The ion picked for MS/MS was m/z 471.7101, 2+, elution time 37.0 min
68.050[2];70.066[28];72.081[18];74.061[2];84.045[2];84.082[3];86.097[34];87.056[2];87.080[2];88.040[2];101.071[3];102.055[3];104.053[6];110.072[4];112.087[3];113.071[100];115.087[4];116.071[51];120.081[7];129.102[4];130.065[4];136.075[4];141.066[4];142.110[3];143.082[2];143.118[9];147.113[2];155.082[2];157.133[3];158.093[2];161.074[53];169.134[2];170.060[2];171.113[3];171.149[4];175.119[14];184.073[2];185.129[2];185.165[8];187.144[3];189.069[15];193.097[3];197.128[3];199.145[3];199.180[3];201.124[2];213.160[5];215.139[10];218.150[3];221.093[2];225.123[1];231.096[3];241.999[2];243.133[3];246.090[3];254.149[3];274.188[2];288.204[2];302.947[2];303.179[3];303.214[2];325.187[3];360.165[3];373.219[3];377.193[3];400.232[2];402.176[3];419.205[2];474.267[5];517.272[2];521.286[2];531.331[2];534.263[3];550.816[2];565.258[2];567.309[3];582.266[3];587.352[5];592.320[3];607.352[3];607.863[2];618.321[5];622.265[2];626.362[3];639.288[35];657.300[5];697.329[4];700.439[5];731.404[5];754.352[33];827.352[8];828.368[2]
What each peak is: 161.074 -> a2, 116.071 -> y1, 754.352 -> y6, 70.066 -> immonium P, 189.069 -> b2, 827.352 -> b7, 120.081 -> immonium F, 104.053 -> immonium M, 136.075 -> immonium Y, 697.329 -> y5, 377.193 -> internal GYR, 582.266 -> internal YRFD, 534.263 -> y4, 231.096 -> y2, 112.087 -> immonium R-NH3, 246.090 -> b3, 419.205 -> internal RFD, 565.258 -> b5, 88.040 -> immonium D
Peptide: GMGYRFDP (very strong)
Mods: none
Precursor mass error: -0.9 ppm
Share of listed intensity explained: 36%
Bonds covered: 6 of 7
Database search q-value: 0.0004
Species: Frankia alni
Order not shown by the fragments: G1-M2

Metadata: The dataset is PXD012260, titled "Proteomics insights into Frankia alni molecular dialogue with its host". Species sampled: Frankia alni ACN14a. Sample details: strain: ACN14a. The proteins had been digested by trypsin. Spectrometer: Q Exactive.